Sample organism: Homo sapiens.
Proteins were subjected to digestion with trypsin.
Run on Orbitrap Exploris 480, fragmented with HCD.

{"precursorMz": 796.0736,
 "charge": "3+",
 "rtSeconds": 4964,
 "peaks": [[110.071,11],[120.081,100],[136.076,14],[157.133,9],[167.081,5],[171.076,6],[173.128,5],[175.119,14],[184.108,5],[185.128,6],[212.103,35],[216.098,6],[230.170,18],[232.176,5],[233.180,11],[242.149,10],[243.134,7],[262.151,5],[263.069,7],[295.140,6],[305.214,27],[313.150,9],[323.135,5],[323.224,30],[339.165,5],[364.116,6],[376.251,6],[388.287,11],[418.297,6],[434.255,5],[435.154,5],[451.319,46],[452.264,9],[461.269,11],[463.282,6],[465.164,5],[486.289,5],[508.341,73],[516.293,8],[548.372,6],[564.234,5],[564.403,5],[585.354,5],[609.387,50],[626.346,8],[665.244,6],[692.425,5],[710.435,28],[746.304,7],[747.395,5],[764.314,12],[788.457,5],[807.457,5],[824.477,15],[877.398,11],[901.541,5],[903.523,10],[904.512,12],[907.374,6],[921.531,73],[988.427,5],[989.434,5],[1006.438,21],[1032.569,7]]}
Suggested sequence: VTTM[Oxidation]DAELEFAIQPNTTGK[TMTpro] (high)
Modified residues: oxidation on M4 and a TMTpro tag on K19 | Formula: C97[13C]7H169N23[15N]2O36S | Error: -2.9 ppm | Intensity explained: 75% | Bonds covered: 10 of 18 | Observed mass: 2385.199 Da
Marked peaks:
- 120.081: Imm-F
- 921.531: y6
- 508.341: y2
- 609.387: y3
- 451.319: y1
- 212.103: int PN
- 710.435: y4
- 305.214: cleaved tag
- 1006.438: b9
- 824.477: y5
- 764.314: b7
- 904.512: y6-NH3
- 461.269: y6(2+)
- 877.398: b8
- 242.149: int IQ
- 903.523: y6-H2O
- 313.150: int PNT
- 157.133: int AI-CO
- 452.264: y6-H2O(2+)
- 516.293: y7-H2O(2+)
- 746.304: b7-H2O
- 243.134: int EL
- 263.069: int M[Oxidation]D
- 1032.569: y7-NH3
- 364.116: int TM[Oxidation]D
- 216.098: int NT
- 295.140: int PNT-H2O
- 185.128: int AI
- 564.234: b5
- 989.434: b9-H2O isotope
- 988.427: b9-H2O
- 173.128: a2
- 435.154: int TM[Oxidation]DA
- 807.457: y5-NH3
- 692.425: y4-H2O
- 465.164: int TTM[Oxidation]D
- 184.108: int PN-CO